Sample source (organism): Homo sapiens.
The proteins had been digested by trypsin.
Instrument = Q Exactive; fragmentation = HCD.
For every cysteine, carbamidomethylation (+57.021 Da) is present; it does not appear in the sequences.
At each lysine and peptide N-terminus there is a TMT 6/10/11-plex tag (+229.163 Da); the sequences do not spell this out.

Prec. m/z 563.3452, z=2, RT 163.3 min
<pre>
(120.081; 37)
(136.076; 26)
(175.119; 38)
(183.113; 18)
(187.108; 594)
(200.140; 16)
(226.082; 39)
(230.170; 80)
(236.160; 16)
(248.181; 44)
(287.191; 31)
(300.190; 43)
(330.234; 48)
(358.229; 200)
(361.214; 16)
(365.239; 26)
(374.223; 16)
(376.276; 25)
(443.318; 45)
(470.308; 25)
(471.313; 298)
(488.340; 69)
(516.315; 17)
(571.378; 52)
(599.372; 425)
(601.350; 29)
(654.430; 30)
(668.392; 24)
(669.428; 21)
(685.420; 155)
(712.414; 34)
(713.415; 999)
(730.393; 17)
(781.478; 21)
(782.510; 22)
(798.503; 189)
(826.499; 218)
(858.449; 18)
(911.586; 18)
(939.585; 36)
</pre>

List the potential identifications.
GALQNIIPA (0.99)

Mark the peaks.
y2 187.108, tag ion 230.170, b1 287.191, y3 300.190, a2 330.234, b2 358.229, a3 443.318, b3 471.313, a4 571.378, b4 599.372, a5 685.420, b5 713.415, a6 798.503, b6 826.499, a7 911.586, b7 939.585

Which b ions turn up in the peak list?
b1, b2, b3, b4, b5, b6 and b7.